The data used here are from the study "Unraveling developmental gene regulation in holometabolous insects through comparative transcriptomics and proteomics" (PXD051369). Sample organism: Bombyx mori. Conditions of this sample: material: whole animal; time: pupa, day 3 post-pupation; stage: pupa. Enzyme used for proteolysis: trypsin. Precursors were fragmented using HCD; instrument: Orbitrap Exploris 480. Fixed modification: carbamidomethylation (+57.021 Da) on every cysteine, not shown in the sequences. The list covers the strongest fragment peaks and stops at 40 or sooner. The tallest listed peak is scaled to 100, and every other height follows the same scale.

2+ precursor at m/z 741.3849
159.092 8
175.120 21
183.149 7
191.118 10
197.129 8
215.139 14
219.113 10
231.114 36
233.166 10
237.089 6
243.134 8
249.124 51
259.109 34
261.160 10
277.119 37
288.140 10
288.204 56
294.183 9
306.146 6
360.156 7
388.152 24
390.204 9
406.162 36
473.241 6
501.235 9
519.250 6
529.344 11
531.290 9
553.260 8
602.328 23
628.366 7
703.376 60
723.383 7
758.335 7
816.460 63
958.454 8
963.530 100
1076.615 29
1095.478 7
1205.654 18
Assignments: 175.120 [y1] | 288.204 [y2] | 531.290 [y4] | 602.328 [y5] | 703.376 [y6] | 816.460 [y7] | 963.530 [y8] | 1076.615 [y9] | 1205.654 [y10] | 277.119 [b2] | 406.162 [b3] | 519.250 [b4] | 259.109 [b2-H2O] | 388.152 [b3-H2O] | 501.235 [b4-H2O] | 249.124 [a2] | 197.129 [internal LT-H2O] | 215.139 [internal LT] | 233.166 [internal IF-CO] | 243.134 [internal EI] | 261.160 [internal IF] | 390.204 [internal FEI]
Best match: EFEIFLTAQDIR (0.99)
Modified residues: none | Molecular formula: C68H104N16O21 | Theoretical neutral mass: 1480.7562 Da | Mass error: -0.6 ppm | Bonds covered: 9 of 11 | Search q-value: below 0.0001 | Protein's organism: Bombyx mori | Measured neutral mass: 1480.755 Da | Order taken from the database: E1-F2, Q9-D10